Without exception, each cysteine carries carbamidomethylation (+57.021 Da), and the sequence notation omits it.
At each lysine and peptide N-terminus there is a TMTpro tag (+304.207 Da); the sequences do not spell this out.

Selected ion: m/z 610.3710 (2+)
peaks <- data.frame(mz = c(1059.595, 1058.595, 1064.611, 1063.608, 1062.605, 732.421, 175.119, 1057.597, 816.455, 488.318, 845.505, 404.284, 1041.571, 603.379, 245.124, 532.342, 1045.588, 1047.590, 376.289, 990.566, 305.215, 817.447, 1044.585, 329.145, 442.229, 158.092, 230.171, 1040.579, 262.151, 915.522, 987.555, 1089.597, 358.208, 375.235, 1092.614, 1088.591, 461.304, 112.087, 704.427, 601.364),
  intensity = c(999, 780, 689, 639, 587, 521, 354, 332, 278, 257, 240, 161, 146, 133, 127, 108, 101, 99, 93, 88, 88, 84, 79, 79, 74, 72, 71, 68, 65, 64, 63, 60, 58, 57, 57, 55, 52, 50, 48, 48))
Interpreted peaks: immonium R-NH3 (112.087); y1-NH3 (158.092); y1 (175.119); y2-NH3 (245.124); y2 (262.151); intact tag (305.215); internal-GAAE (329.145); y3-NH3 (358.208); y3 (375.235); a1 (376.289); b1 (404.284); b2 (461.304); y4 (488.318); b3 (532.342); prec-H2O(2+) (601.364); b4 (603.379); a5 (704.427); b5 (732.421); y8 (816.455); b6 (845.505)
Putative peptide: VGAAEIISR
Estimated probability: 99%
Modifications: only the fixed ones
Error: +1.5 ppm
Share of listed intensity explained: 36%
Source protein: Splicing factor 3B subunit 1 (SF3B1, O75533)
Protein positions: 844-852
Organism: Homo sapiens

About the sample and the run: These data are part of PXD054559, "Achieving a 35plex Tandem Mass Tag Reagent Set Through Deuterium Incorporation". The sample derives from Homo sapiens. Experimental condition: material: cells. Digestion was done with trypsin. Peptides were fragmented with HCD.